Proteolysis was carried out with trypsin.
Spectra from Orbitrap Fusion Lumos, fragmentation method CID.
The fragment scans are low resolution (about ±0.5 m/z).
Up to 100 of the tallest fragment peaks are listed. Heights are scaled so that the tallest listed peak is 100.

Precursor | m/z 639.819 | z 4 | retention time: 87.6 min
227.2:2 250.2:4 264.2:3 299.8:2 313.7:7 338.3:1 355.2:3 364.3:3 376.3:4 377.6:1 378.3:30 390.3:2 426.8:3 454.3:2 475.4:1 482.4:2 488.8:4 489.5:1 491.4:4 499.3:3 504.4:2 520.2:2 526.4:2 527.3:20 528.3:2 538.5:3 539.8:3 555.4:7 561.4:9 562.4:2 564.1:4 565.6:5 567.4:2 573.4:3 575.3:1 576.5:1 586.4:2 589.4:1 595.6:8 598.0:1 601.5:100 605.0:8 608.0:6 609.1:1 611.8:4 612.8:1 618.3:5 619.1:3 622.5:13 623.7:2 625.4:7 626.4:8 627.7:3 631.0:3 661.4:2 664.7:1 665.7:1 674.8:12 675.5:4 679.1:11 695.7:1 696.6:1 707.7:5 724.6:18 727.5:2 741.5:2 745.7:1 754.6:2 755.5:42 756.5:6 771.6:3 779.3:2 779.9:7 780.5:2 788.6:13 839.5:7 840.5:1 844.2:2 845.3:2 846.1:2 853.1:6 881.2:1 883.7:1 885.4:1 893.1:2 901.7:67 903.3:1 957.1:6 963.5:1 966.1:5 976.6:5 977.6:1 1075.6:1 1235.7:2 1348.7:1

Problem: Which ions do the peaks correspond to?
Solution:
y(5) 625.4
y(7) 839.5
y(8) 976.6
y(8)^2 488.8
y(9) 1075.6
y(10) 1235.7
y(10)^2 618.3
y(11) 1348.7
y(11)^2 674.8
y(13)^2 788.6
y(14)^2 853.1
y(15)^2 901.7
y(15)^3 601.5
y(16)^2 966.1
b(1) 390.3
b(2) 527.3
b(3) 626.4
b(4) 755.5
b(4)^2 378.3
b(5)^2 426.8
b(6)^2 491.4
b(7)^2 555.4
b(8)^2 605.0
b(10)^2 741.5
a(2) 499.3
a(4) 727.5
y(12)^2 or y(6) 724.6
b(2) M+1 528.3
b(4) M+1 756.5
y(7) M+1 840.5
y(8) M+1 977.6

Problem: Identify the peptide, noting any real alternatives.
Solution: (+229.16)-C(+57.02)HVEPEQVIC(+57.02)VHDVSSIYR
ID confidence: 0.99

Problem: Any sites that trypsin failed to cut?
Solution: None.

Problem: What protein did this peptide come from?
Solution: CTP synthase 1 (CTPS1, P17812), residues 234 to 252.

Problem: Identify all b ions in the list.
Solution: b1, b2, b3, b4, b5, b6, b7, b8 and b10.